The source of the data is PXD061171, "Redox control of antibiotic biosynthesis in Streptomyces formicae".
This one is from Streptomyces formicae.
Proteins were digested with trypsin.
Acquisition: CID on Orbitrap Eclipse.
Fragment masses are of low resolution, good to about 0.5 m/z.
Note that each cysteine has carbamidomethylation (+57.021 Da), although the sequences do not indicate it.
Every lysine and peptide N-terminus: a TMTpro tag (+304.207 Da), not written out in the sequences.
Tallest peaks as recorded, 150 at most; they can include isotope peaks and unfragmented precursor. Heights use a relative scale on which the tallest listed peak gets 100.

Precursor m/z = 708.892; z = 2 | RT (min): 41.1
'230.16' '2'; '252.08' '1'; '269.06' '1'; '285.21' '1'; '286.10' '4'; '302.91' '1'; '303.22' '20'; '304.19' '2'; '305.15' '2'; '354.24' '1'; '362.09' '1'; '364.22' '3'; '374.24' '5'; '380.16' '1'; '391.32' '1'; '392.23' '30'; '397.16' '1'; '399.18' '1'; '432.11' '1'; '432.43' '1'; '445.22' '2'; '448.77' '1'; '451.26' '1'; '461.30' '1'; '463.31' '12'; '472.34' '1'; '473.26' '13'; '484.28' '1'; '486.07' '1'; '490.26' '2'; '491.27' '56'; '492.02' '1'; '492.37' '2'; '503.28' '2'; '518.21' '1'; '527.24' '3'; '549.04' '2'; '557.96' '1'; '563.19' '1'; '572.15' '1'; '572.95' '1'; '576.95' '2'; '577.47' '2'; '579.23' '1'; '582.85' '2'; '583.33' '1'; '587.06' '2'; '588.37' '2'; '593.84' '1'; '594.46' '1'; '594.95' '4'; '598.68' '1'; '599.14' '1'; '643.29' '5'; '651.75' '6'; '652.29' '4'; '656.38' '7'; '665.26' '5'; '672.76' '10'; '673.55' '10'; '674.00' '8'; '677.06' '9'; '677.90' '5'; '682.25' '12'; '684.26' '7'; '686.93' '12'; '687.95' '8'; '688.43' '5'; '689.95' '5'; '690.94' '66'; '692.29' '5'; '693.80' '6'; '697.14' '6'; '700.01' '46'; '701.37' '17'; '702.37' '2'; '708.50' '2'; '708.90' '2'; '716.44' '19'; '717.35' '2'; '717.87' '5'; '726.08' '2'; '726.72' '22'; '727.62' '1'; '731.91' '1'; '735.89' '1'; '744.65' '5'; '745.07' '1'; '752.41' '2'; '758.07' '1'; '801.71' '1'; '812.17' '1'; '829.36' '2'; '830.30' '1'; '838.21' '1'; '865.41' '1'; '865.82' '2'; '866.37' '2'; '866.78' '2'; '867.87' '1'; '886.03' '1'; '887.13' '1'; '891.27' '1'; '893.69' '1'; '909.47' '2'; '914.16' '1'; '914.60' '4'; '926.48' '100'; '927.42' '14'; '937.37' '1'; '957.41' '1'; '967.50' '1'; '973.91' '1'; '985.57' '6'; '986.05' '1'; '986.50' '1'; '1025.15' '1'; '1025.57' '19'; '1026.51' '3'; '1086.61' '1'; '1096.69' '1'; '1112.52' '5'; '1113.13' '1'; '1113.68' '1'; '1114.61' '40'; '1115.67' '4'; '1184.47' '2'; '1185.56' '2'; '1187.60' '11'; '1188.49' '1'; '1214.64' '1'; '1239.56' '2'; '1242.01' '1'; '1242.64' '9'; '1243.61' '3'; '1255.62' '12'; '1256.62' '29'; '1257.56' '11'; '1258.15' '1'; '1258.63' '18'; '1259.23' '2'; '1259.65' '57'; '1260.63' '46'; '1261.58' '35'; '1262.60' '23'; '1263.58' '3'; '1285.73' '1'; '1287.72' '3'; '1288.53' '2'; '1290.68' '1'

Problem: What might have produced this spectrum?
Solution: SVPQPTAEQR (confidence 99%)

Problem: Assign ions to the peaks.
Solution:
286.10 → y(2)-NH3
303.22 → y(2)
364.22 → a(1)
392.23 → b(1)
463.31 → a(2)
473.26 → b(2)-H2O
491.27 → b(2)
503.28 → y(4)
588.37 → b(3)
684.26 → y(6)-NH3
688.43 → a(4)
700.01 → precursor-H2O^2
701.37 → y(6)
702.37 → y(6) isotope
716.44 → b(4)
717.35 → b(4) isotope
829.36 → y(7)
830.30 → y(7) isotope
909.47 → y(8)-NH3
914.60 → b(6)
926.48 → y(8)
927.42 → y(8) isotope
985.57 → b(7)
1025.57 → y(9)
1026.51 → y(9) isotope
1114.61 → b(8)
1115.67 → b(8) isotope
1242.64 → b(9)
1243.61 → b(9) isotope

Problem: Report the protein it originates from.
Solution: DUF2252 domain-containing protein (KY5_2043, A0A291Q5P5), residues 2 to 11.

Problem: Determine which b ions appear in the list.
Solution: b1, b2, b3, b4, b6, b7, b8 and b9.

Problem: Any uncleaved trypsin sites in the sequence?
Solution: The peptide contains none.

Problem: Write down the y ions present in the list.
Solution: y2, y4, y6, y7, y8 and y9.